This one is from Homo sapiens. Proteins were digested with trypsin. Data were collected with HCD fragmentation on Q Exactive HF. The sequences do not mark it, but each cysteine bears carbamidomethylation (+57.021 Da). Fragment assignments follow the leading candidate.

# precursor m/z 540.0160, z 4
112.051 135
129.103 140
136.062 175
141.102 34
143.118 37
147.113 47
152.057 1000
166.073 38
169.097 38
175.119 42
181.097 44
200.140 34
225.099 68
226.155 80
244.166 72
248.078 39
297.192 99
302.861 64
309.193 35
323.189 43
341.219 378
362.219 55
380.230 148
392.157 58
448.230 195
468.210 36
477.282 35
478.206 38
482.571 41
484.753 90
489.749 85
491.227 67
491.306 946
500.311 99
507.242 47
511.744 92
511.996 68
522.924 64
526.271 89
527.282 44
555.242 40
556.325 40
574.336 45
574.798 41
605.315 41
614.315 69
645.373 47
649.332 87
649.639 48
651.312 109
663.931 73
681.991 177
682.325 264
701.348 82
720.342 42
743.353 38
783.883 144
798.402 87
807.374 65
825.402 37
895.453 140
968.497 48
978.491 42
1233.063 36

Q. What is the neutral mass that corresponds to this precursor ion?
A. Multiplying (m/z − 1.00728) by 4 gives a neutral mass of 2156.035 Da.

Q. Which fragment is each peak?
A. y1-H2O (129.103), y1 (147.113), y2-H2O (226.155), y2 (244.166), int PAK (297.192), y3 (341.219), y9^2+ (448.230), int PAKT[Phospho] (478.206), y10-H3PO4^2+ (489.749), y19^4+ (511.744), y19^4+ isotope (511.996), y15^3+ (522.924), y5 (527.282), int PPSSGE (555.242), y6 (614.315), y18^3+ (649.639), y12^2+ (651.312), y19^3+ (681.991), y19^3+ isotope (682.325), y7 (701.348), b13-NH3^2+ (720.342), y15^2+ (783.883), y8 (798.402), b15-NH3^2+ (807.374), y16-H3PO4^2+ (825.402), y9 (895.453), y10-H3PO4 (978.491)

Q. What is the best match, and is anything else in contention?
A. IPAKT[Phospho]PPAPKT[Phospho]PPSSGEPPK (firm)